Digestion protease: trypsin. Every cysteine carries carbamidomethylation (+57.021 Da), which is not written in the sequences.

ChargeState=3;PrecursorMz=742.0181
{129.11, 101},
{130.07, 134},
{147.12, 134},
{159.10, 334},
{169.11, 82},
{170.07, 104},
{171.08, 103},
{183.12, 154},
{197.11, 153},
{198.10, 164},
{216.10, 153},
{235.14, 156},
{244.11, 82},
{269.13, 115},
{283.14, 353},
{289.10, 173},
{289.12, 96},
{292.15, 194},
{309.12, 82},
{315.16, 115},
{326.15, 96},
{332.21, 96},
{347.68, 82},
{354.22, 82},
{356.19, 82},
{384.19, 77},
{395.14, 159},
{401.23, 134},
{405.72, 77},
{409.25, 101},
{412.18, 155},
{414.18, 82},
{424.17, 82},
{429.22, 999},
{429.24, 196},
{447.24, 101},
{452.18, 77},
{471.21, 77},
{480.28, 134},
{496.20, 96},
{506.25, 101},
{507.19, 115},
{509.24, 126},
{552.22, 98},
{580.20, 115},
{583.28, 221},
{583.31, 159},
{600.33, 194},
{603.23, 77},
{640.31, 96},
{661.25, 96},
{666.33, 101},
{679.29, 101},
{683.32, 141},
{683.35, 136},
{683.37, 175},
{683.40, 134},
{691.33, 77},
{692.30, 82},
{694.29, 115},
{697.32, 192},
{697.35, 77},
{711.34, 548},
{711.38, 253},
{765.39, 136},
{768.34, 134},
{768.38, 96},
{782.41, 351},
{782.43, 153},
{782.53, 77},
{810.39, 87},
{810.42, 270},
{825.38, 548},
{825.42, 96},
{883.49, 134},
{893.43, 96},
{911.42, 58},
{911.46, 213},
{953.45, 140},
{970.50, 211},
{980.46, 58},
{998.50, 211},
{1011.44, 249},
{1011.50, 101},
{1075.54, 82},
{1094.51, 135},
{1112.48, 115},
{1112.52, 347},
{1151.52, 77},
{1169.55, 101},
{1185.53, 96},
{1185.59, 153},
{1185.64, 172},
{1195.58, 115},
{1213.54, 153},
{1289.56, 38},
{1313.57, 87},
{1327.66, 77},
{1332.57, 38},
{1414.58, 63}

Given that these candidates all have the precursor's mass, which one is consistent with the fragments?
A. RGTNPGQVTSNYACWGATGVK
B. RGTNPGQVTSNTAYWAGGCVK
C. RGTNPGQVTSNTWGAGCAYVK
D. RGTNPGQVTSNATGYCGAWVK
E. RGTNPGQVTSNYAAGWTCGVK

C, RGTNPGQVTSNTWGAGCAYVK.

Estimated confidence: 99%
Identified fragments: 147.12 is y1+; 409.25 is y3+; 480.28 is y4+; 640.31 is y5+; 697.32 is y6+; 768.38 is y7+; 825.38 is y8+; 1011.50 is y9+; 506.25 is y9++; 1313.57 is y12+; 429.22 is b4+; 583.28 is b6+; 292.15 is b6++; 711.34 is b7+; 356.19 is b7++; 810.42 is b8+; 405.72 is b8++; 911.46 is b9+; 998.50 is b10+; 1112.52 is b11+; 412.18 is b4-NH3+; 509.24 is b5-NH3+; 283.14 is b6-H2O++; 347.68 is b7-NH3++; 893.43 is b9-H2O+; 447.24 is b9-H2O++; 980.46 is b10-H2O+; 1094.51 is b11-H2O+; 1195.58 is b12-H2O+; 691.33 is b13-H2O++; 401.23 is a4+; 683.35 is a7+; 782.43 is a8+; 970.50 is a10+; 289.10 is int AGC; 395.14 is int CAY